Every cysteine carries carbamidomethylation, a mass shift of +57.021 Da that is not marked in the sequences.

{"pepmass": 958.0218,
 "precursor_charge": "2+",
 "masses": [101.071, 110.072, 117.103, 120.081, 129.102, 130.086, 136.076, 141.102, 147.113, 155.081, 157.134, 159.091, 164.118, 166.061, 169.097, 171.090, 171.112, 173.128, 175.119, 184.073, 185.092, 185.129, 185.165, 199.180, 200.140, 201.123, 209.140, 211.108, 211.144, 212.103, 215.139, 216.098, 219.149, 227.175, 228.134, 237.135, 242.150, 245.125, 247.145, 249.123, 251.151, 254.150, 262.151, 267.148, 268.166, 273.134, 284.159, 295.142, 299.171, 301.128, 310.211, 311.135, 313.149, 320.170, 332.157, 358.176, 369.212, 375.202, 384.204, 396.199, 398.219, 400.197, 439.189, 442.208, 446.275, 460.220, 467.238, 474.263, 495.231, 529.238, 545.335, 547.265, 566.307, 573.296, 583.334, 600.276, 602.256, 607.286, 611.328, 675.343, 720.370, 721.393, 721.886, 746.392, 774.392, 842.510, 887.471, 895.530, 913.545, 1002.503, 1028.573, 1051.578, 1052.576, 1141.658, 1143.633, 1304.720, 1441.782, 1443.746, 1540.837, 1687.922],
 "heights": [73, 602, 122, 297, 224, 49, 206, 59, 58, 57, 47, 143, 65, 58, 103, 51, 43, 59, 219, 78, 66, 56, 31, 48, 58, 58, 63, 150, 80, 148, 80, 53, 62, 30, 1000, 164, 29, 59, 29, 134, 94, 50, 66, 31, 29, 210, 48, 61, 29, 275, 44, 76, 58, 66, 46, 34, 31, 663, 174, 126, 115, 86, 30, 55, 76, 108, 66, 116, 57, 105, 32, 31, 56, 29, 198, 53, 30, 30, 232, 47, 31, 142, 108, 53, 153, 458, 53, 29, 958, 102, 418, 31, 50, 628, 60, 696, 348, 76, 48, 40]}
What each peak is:
- 228.134: b2
- 913.545: y9
- 1304.720: y12
- 375.202: b3
- 1141.658: y11
- 110.072: Imm-H
- 842.510: y8
- 1028.573: y10
- 1441.782: y13
- 120.081: Imm-F
- 301.128: int. HY
- 611.328: b5
- 175.119: y1
- 273.134: int. HY-CO
- 136.076: Imm-Y
- 583.334: a5
- 384.204: int. FVH
- 237.135: int. VH
- 774.392: b6
- 211.108: b2-NH3
- 721.393: y13(2+)
- 529.238: int. HYLD
- 169.097: int. AP
- 1002.503: b8
- 400.197: int. VHY
- 101.071: Imm-Q
- 262.151: y2
- 185.092: int. PS
- 209.140: int. VH-CO
- 219.149: int. FV-CO
- 245.125: y2-NH3
- 141.102: int. AP-CO
- 173.128: int. SL-CO
- 200.140: a2
- 201.123: int. SL
- 185.129: int. LA
- 887.471: b7
- 1540.837: y14
- 157.134: int. LA-CO
- 1687.922: y15
- 358.176: b3-NH3
- 545.335: y5
- 547.265: int. FVHY
- 369.212: int. APSL
- 895.530: y9-H2O
- 247.145: int. FV
Likeliest peptide: VQFVHYLDAPSLALVSR
Estimated confidence: 0.99
Modified residues: none
Molecular formula: C89H139N23O24
Calculated monoisotopic mass: 1914.0363 Da
Explained intensity: 73%
Precursor neutral mass: 1914.029 Da
Order taken from the database: V1-Q2, P10-L12, A13-V15

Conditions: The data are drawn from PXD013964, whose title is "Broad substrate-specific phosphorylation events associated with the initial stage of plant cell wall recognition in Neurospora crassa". Source species: Neurospora crassa. Recorded for this sample: strain: FGSC 2489; genotype: wild type; medium: Vogel's salts, pre-grown on 2% sucrose; treatment: glucomannodextrins; dose: 2 mM; time: 2 minute. The proteins were cleaved with trypsin. Spectra from Q Exactive.